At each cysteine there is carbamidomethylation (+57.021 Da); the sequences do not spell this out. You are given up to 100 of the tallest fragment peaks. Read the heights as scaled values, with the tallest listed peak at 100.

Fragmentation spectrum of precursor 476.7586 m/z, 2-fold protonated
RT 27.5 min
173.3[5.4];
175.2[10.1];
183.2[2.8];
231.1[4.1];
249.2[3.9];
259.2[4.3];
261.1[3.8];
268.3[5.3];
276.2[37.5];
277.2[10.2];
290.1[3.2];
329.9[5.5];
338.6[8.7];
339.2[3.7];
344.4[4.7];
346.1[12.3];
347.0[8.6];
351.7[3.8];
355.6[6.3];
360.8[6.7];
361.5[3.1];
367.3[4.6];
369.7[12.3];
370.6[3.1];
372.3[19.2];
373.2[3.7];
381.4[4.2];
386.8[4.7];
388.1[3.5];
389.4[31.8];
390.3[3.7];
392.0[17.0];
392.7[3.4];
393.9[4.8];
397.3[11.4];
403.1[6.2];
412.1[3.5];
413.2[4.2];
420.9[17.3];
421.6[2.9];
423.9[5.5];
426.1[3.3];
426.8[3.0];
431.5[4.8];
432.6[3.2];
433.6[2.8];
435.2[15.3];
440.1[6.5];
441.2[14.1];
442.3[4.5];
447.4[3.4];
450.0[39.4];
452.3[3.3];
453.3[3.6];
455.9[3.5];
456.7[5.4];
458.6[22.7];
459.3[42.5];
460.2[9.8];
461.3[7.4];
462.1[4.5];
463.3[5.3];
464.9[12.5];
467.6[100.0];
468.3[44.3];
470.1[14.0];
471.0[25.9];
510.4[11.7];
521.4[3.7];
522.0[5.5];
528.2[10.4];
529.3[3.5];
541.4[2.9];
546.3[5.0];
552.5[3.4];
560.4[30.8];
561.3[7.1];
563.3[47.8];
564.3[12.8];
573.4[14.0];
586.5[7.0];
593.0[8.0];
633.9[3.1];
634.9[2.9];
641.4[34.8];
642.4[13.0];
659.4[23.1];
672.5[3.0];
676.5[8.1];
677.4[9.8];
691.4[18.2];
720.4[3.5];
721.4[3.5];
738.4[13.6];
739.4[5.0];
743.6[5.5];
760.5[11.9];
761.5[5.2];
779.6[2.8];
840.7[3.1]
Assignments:
precursor-H2O 2+: 467.6
y5: 563.3
b4-H2O or y4-NH3: 459.3
y2: 276.2
y3: 389.4
b6-H2O or y6-NH3: 659.4
b3-H2O or y3-NH3: 372.3
b7-H2O: 760.5
y1: 175.2
b6: 677.4
y6: 676.5
b7-H2O isotope: 761.5
a2: 249.2
Proposed peptide: EFLSSITR (secure)
Modifications: none
Chemical formula: C42H69N11O14
Intensity explained: 33%

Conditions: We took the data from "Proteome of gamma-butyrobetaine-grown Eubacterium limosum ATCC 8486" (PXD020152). The sample is from Eubacterium limosum. The sample: strain: ATCC 8486; genome: CP019962.1; material: cells; treatment: gamma-butyrobetaine as growth substrate; dose: 50 mM; medium: defined anaerobic low salt medium. Peptides were produced with trypsin as the protease. Which instrument? Orbitrap Fusion. Fragments were measured at unit resolution, so match them within 0.5 m/z.